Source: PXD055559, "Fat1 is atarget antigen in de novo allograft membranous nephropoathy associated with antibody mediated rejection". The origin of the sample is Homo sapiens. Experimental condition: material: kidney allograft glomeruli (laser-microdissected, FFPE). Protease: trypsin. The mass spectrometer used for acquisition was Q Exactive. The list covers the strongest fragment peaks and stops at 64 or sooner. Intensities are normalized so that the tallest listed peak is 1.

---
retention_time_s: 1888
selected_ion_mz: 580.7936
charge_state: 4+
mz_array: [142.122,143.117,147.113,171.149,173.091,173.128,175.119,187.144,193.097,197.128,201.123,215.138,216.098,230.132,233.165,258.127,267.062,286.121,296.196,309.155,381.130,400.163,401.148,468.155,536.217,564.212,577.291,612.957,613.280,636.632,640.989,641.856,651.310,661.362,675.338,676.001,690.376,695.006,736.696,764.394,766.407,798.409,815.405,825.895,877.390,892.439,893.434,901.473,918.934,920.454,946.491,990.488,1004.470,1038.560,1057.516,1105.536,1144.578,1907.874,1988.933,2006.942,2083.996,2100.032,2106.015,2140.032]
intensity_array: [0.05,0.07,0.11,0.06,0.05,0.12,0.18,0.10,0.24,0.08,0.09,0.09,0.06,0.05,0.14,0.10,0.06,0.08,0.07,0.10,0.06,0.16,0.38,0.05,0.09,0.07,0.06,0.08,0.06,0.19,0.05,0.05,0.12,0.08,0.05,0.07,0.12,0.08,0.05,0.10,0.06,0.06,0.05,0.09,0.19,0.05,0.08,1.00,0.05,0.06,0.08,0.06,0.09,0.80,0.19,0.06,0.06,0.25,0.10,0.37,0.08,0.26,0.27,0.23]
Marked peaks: 175.119 is y1 | 187.144 is a2 | 197.128 is b2-H2O | 215.138 is b2 | 296.196 is b3-H2O | 612.957 is y15+++ | 636.632 is y16+++ | 661.362 is y5 | 798.409 is y6 | 825.895 is y13++ | 918.934 is y15++ | 1907.874 is y16 | 1988.933 is y17-H2O | 2006.942 is y17 | 2106.015 is y18
Candidates:
- ITVVAGEHNIEETEHTEQKR (90%)
Modifications: none | Chemical formula: C97H158N30O36 | Matched intensity: 24% | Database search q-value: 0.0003 | Taxon: Homo sapiens